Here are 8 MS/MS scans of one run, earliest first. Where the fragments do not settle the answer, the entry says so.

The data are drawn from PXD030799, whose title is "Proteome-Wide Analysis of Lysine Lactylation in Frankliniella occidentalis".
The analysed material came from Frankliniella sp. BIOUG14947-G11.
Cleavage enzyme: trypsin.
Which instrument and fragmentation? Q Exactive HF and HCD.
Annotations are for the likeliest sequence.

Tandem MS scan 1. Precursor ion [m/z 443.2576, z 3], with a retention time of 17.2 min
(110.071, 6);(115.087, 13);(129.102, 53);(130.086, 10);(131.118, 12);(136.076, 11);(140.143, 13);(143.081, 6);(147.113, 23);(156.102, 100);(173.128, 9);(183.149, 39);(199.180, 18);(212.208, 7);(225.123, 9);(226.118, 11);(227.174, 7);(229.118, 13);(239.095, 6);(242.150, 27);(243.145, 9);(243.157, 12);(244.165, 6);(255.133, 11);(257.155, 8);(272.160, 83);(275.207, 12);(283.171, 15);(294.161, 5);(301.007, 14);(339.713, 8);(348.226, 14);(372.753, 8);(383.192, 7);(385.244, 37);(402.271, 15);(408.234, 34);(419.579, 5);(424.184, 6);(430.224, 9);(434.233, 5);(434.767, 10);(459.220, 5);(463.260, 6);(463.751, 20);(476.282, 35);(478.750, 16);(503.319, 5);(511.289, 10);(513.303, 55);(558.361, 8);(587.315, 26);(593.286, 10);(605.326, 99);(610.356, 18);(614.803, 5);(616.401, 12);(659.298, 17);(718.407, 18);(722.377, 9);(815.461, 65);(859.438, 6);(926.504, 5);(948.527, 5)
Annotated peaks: 147.113 -> y1 +K, 275.207 -> y2 +K, 476.282 -> y4 +SN, 605.326 -> y5 +E, 718.407 -> y6 +I, 815.461 -> y7 +P, 408.234 -> y7^2, 419.579 -> y10^3 +K[Lactyl]LQ, 272.160 -> b2 +AK[Lactyl], 385.244 -> b3 +L, 513.303 -> b4 +Q, 257.155 -> b4^2, 610.356 -> b5 +P, 129.102 -> y1-H2O, 130.086 -> y1-NH3, 587.315 -> y5-H2O, 294.161 -> y5-H2O^2, 463.260 -> y8-H2O^2, 463.751 -> y8-NH3^2, 255.133 -> b2-NH3, 244.165 -> a2, 226.118 -> internal-QP, 242.150 -> internal-LQ, 243.145 -> internal-NK, 459.220 -> internal-ESNK
Shortlist: {"AK[Lactyl]LQPIESNKK": "50%", "none of these": "50%"}

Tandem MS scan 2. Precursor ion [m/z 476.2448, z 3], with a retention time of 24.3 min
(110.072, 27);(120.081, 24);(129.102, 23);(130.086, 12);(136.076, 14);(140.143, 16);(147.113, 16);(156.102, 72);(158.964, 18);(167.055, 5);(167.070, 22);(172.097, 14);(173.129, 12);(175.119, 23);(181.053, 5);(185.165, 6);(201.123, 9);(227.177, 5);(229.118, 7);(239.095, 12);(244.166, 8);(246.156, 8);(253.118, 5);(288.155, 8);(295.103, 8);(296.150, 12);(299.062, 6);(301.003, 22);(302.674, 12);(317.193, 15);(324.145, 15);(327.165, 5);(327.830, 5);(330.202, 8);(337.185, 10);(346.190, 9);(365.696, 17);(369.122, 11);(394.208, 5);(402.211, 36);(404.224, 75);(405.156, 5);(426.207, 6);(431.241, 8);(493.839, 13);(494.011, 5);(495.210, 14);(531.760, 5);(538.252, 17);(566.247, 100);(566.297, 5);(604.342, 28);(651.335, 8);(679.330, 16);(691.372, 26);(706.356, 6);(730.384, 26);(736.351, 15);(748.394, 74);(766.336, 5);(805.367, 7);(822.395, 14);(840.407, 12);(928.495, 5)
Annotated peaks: 175.119 -> y1 +R, 246.156 -> y2 +A, 317.193 -> y3 +A, 404.224 -> y4 +S, 604.342 -> y5 +K[Lactyl], 302.674 -> y5^2, 691.372 -> y6 +S, 346.190 -> y6^2, 748.394 -> y7 +G, 431.241 -> y8^2 +L, 324.145 -> b2 +HW, 495.210 -> b5 +GGG, 566.247 -> b6 +A, 679.330 -> b7 +L, 736.351 -> b8 +G, 337.185 -> y6-H2O^2, 730.384 -> y7-H2O, 365.696 -> y7-H2O^2, 805.367 -> b9-H2O, 296.150 -> a2, 538.252 -> a6, 651.335 -> a7, 288.155 -> internal-SK[Lactyl], 110.072 -> imm(H)
Shortlist: {"HWGGGALGSK[Lactyl]SAAR": "90%"}
Calculated monoisotopic mass: 1425.7113 Da
Mass error: +0.9 ppm
Intensity explained: 54%

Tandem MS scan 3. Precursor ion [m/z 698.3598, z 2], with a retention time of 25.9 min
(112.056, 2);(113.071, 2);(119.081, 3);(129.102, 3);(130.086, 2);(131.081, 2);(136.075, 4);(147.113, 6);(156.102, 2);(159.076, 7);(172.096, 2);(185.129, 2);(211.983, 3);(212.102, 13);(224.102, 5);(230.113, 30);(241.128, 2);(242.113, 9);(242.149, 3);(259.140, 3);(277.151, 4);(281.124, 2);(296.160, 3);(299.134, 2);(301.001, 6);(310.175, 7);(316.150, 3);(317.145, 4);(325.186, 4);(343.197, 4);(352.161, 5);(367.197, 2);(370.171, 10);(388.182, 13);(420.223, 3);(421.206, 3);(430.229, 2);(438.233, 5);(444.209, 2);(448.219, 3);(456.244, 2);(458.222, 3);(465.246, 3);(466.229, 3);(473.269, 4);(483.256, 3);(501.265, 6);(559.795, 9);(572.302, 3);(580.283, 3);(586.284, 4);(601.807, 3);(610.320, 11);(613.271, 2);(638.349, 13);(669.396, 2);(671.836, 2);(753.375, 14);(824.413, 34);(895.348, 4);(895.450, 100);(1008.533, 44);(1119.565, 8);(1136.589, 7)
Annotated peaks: 147.113 -> y1 +K, 310.175 -> y2 +Y, 438.233 -> y3 +Q, 638.349 -> y4 +K[Lactyl], 753.375 -> y5 +D, 824.413 -> y6 +A, 895.450 -> y7 +A, 1008.533 -> y8 +I, 1136.589 -> y9 +Q, 159.076 -> b2 +AS, 388.182 -> b4 +TQ, 501.265 -> b5 +I, 572.302 -> b6 +A, 129.102 -> y1-H2O, 130.086 -> y1-NH3, 420.223 -> y3-H2O, 421.206 -> y3-NH3, 1119.565 -> y9-NH3, 559.795 -> y9-H2O^2, 610.320 -> y10-H2O^2, 242.113 -> b3-H2O, 370.171 -> b4-H2O, 483.256 -> b5-H2O, 131.081 -> a2, 473.269 -> a5, 185.129 -> internal-IA, 212.102 -> internal-TQ-H2O, 230.113 -> internal-TQ, 242.149 -> internal-QI, 299.134 -> internal-STQ-H2O, 316.150 -> internal-DK[Lactyl], 317.145 -> internal-STQ, 325.186 -> internal-TQI-H2O, 343.197 -> internal-TQI, 430.229 -> internal-STQI, 444.209 -> internal-DK[Lactyl]Q, 458.222 -> internal-AADK[Lactyl], 136.075 -> imm(Y)
Shortlist: {"ASTQIAADK[Lactyl]QYK": "90%"}
Calculated monoisotopic mass: 1394.7042 Da
Mass error: +0.6 ppm
Intensity explained: 84%

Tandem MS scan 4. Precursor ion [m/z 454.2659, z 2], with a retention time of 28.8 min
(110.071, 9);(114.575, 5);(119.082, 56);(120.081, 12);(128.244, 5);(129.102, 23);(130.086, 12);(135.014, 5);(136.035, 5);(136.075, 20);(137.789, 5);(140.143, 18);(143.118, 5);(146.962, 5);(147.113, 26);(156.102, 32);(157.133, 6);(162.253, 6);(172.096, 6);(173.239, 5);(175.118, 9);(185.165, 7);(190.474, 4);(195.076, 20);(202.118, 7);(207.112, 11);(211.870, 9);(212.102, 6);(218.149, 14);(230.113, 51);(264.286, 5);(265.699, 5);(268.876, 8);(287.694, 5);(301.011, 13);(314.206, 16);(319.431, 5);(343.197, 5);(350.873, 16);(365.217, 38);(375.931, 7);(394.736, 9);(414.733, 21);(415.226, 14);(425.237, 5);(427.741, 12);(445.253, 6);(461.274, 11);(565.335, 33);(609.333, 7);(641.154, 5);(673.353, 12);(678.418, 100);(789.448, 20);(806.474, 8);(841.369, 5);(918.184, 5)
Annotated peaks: 147.113 -> y1 +K, 218.149 -> y2 +A, 365.217 -> y3 +F, 565.335 -> y4 +K[Lactyl], 678.418 -> y5 +L, 806.474 -> y6 +Q, 230.113 -> b2 +TQ, 343.197 -> b3 +L, 129.102 -> y1-H2O, 130.086 -> y1-NH3, 789.448 -> y6-NH3, 212.102 -> b2-H2O, 673.353 -> b5-NH3, 202.118 -> a2, 314.206 -> internal-LK[Lactyl], 461.274 -> internal-LK[Lactyl]F, 120.081 -> imm(F)
Shortlist: {"TQLK[Lactyl]FAK": "90%"}
Calculated monoisotopic mass: 906.5175 Da
Mass error: -0.2 ppm
Intensity explained: 49%

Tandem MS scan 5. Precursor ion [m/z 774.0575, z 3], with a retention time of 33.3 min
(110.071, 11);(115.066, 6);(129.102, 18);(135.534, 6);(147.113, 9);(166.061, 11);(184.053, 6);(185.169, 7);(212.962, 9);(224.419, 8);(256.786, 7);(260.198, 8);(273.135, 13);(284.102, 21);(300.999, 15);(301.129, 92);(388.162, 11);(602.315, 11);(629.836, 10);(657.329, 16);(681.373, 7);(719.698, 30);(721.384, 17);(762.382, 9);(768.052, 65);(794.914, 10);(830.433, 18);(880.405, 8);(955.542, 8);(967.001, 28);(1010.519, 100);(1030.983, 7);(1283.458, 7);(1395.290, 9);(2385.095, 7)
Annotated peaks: 147.113 -> y1 +K, 260.198 -> y2 +L, 721.384 -> y13^2, 794.914 -> y14^2 +F, 830.433 -> y15^2 +A, 301.129 -> b2 +YH, 388.162 -> b3 +S, 129.102 -> y1-H2O, 762.382 -> b13-H2O^2, 273.135 -> a2, 110.071 -> imm(H)
Shortlist: {"YHSGK[hydroxyisobutyryl]AFPARPENSELTSLK isolated at M+2": "40%", "none of these": "60%"}

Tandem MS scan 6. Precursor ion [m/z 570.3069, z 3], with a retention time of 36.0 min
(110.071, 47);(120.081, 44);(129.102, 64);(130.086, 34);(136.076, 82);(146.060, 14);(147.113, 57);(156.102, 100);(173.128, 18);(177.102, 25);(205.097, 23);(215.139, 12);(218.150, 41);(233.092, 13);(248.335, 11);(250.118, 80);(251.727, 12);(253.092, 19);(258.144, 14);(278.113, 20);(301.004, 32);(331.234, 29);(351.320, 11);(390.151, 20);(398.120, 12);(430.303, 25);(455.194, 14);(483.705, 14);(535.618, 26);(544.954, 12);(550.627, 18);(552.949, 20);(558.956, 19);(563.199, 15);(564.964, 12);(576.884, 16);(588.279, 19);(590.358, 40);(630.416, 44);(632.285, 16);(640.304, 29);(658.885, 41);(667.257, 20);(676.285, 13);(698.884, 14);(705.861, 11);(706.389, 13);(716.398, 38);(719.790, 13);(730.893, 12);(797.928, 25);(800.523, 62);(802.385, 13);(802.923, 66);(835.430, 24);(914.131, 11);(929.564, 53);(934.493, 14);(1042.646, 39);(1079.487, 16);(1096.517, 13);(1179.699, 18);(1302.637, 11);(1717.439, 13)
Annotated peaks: 147.113 -> y1 +K, 218.150 -> y2 +A, 331.234 -> y3 +L, 430.303 -> y4 +V, 630.416 -> y5 +K[Lactyl], 800.523 -> y7 +GI, 929.564 -> y8 +E, 1042.646 -> y9 +L, 1179.699 -> y10 +H, 590.358 -> y10^2, 658.885 -> y11^2 +H, 716.398 -> y12^2 +D, 797.928 -> y13^2 +Y, 278.113 -> b2 +NY, 667.257 -> b5 +DHH, 455.194 -> b7^2 +LE, 483.705 -> b8^2 +G, 1079.487 -> b9 +I, 640.304 -> b10^2 +K[Lactyl], 129.102 -> y1-H2O, 130.086 -> y1-NH3, 250.118 -> a2, 253.092 -> internal-DH, 390.151 -> internal-DHH, 110.071 -> imm(H), 136.076 -> imm(Y)
Shortlist: {"NYDHHLEGIK[Lactyl]VLAK": "90%"}
Calculated monoisotopic mass: 1707.8944 Da
Mass error: +2.6 ppm
Intensity explained: 56%

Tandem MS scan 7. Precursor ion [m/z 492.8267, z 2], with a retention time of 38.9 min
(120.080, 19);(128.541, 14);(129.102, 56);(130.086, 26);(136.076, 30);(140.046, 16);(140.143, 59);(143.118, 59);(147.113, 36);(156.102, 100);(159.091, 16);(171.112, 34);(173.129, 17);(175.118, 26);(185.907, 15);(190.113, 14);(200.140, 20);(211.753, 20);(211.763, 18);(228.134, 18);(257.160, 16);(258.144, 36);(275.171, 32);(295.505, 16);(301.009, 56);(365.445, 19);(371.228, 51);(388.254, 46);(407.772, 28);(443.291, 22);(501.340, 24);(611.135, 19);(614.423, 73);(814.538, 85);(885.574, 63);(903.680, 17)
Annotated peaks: 147.113 -> y1 +K, 275.171 -> y2 +Q, 388.254 -> y3 +L, 501.340 -> y4 +L, 614.423 -> y5 +L, 814.538 -> y6 +K[Lactyl], 407.772 -> y6^2, 885.574 -> y7 +A, 443.291 -> y7^2, 171.112 -> b2 +VA, 371.228 -> b3 +K[Lactyl], 129.102 -> y1-H2O, 130.086 -> y1-NH3, 257.160 -> y2-H2O, 258.144 -> y2-NH3, 143.118 -> a2
Shortlist: {"VAK[Lactyl]LLLQK": "90%"}
Calculated monoisotopic mass: 983.6379 Da
Mass error: +0.9 ppm
Intensity explained: 56%

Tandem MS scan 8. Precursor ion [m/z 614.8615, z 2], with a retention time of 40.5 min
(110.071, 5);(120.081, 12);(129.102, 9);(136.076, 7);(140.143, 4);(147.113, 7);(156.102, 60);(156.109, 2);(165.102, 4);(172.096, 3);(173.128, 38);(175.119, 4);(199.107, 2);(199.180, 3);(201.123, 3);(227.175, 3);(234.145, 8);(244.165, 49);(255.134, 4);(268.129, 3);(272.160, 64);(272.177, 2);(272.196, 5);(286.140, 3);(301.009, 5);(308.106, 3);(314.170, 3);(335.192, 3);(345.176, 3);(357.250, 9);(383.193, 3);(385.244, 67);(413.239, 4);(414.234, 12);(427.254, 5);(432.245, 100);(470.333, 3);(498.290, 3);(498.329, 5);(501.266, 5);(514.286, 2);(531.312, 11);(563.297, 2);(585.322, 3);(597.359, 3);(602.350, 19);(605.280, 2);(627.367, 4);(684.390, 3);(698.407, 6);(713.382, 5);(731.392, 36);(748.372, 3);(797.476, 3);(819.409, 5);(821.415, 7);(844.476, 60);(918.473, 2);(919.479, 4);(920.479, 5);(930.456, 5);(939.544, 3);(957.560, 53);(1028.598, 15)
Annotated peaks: 147.113 -> y1 +K, 234.145 -> y2 +S, 335.192 -> y3 +T, 432.245 -> y4 +P, 531.312 -> y5 +V, 602.350 -> y6 +A, 731.392 -> y7 +E, 844.476 -> y8 +L, 957.560 -> y9 +I, 1028.598 -> y10 +A, 272.160 -> b2 +K[Lactyl]A, 385.244 -> b3 +I, 498.329 -> b4 +L, 627.367 -> b5 +E, 698.407 -> b6 +A, 797.476 -> b7 +V, 498.290 -> b9^2 +PT, 129.102 -> y1-H2O, 414.234 -> y4-H2O, 514.286 -> y5-NH3, 585.322 -> y6-NH3, 713.382 -> y7-H2O, 939.544 -> y9-H2O, 255.134 -> b2-NH3, 173.128 -> a1, 244.165 -> a2, 357.250 -> a3, 470.333 -> a4, 199.107 -> internal-PT, 199.180 -> internal-IL-CO, 227.175 -> internal-IL, 268.129 -> internal-PTS-H2O, 286.140 -> internal-PTS, 314.170 -> internal-LEA, 413.239 -> internal-LEAV, 427.254 -> internal-AILE
Shortlist: {"K[Lactyl]AILEAVPTSK": "90%"}
Calculated monoisotopic mass: 1227.7075 Da
Mass error: +0.8 ppm
Intensity explained: 78%